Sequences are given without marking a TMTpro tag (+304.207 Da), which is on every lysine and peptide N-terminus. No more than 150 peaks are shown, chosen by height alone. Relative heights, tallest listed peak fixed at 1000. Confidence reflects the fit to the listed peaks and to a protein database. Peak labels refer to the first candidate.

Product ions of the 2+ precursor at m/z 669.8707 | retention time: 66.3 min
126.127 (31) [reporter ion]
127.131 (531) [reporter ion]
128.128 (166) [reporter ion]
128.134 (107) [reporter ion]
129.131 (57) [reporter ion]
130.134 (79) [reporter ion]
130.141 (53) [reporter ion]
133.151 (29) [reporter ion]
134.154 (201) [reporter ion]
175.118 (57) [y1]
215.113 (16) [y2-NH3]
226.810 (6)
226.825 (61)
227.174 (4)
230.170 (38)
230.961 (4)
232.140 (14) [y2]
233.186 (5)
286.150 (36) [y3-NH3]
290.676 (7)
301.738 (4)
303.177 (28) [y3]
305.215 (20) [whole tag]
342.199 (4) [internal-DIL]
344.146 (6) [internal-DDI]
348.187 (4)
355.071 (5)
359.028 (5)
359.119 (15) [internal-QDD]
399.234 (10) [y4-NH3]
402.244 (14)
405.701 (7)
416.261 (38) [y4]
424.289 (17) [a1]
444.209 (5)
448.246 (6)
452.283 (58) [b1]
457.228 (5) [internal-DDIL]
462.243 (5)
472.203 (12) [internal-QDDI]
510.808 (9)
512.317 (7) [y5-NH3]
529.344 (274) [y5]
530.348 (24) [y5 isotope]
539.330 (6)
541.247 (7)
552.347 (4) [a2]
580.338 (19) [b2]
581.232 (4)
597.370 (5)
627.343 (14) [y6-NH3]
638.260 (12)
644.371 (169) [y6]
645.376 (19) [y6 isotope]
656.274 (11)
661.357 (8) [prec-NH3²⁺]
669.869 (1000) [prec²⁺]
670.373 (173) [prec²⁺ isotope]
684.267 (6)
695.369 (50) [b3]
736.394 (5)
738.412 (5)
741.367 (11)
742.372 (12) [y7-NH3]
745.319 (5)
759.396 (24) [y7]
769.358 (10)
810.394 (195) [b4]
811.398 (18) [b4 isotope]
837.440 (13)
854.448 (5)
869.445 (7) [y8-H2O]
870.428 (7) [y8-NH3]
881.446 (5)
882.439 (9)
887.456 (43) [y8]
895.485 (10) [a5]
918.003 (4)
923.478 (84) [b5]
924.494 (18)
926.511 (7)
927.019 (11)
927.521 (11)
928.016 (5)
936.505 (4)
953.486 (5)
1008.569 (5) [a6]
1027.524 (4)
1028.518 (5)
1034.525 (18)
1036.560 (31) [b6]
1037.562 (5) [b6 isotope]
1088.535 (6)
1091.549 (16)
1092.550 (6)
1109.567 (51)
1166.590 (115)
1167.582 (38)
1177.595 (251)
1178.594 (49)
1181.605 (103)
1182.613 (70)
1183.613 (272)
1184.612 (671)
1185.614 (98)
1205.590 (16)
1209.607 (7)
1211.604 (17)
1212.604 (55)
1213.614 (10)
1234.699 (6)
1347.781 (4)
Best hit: FQDDILAGR
Certainty: 99%
Formula: C53[13C]7H96N14[15N]2O18 | Matched intensity: 63% | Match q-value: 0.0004 | Observed mass: 1337.727 Da

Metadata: The protease used was trypsin. Run on Orbitrap Fusion Lumos.